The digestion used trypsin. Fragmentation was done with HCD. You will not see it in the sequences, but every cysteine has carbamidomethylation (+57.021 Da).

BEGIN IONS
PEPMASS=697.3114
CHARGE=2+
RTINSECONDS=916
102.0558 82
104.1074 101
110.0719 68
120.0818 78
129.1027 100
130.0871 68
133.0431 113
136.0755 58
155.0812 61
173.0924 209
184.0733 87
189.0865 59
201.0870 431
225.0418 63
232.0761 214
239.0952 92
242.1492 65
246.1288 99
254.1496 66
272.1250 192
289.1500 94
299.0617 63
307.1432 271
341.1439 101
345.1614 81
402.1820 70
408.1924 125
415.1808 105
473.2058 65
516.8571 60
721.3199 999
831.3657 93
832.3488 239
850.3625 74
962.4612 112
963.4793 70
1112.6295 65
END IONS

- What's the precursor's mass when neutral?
  It comes to 1392.608 Da, via (m/z − 1.00728) × 2.

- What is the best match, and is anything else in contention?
  AEACLQPSETCK, probability 99%

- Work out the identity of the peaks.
  102.0558  E immonium
129.1027  y(1)-18
130.0871  y(1)-17
133.0431  C(cam) immonium
173.0924  a(2)
201.0870  b(2)
232.0761  int AC
242.1492  int LQ
272.1250  b(3)
307.1432  y(2)
345.1614  int ACL
402.1820  int CLQ
408.1924  y(3)
415.1808  int PSET
721.3199  y(6)
831.3657  y(7)-18
832.3488  y(7)-17
962.4612  y(8)

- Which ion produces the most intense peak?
  m/z 721.3199 is assigned as y(6), that is, the last 6 residues (PSETCK), charge 1+.